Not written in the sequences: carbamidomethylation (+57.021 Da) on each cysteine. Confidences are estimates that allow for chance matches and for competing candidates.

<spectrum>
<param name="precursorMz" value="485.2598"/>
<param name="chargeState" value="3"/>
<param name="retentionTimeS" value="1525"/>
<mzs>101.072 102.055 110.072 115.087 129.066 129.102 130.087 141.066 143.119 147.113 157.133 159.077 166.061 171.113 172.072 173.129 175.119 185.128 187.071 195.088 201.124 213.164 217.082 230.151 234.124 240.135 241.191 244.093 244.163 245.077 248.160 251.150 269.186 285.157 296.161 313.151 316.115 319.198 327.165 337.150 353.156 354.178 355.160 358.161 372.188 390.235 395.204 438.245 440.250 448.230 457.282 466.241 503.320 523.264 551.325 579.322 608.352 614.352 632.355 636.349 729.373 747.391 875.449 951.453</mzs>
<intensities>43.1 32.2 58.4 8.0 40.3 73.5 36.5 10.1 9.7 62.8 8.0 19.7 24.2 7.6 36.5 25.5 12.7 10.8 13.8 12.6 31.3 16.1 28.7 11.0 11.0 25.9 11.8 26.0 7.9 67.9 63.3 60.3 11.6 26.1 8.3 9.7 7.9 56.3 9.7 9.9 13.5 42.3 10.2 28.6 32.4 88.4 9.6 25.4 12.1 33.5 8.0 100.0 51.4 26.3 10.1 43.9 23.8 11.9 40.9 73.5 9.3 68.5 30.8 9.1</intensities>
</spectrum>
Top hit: IHGSALGADELAATK - very high
Formula: C62H104N18O22 | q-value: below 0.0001 | Precursor neutral mass: 1452.758 Da | Residues the ladder does not order: I1-H2, G3-S4
Annotated peaks: internal GA-CO = 101.072, imm E = 102.055, imm H = 110.072, internal GA = 129.066, y1-H2O = 129.102, y1-NH3 = 130.087, internal SA-H2O = 141.066, internal LG-CO = 143.119, y1 = 147.113, internal AL-CO = 157.133, internal SA = 159.077, internal LG = 171.113, internal AL = 185.128, internal AD = 187.071, internal HG = 195.088, internal DE-CO = 217.082, y2-H2O = 230.151, internal GAD = 244.093, internal DE = 245.077, y2 = 248.160, b2 = 251.150, internal ADE = 316.115, y3 = 319.198, internal HGSA = 353.156, internal DEL = 358.161, y4 = 390.235, b4 = 395.204, a5 = 438.245, b5-H2O = 448.230, b5 = 466.241, y5 = 503.320, b6 = 579.322, a7 = 608.352, y6-H2O = 614.352, y6 = 632.355, b7 = 636.349, y7-H2O = 729.373, y7 = 747.391, y9 = 875.449, b10 = 951.453

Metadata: The sample originates from Microbacterium sp. Proteins were proteolysed with trypsin. Which instrument? Q Exactive HF.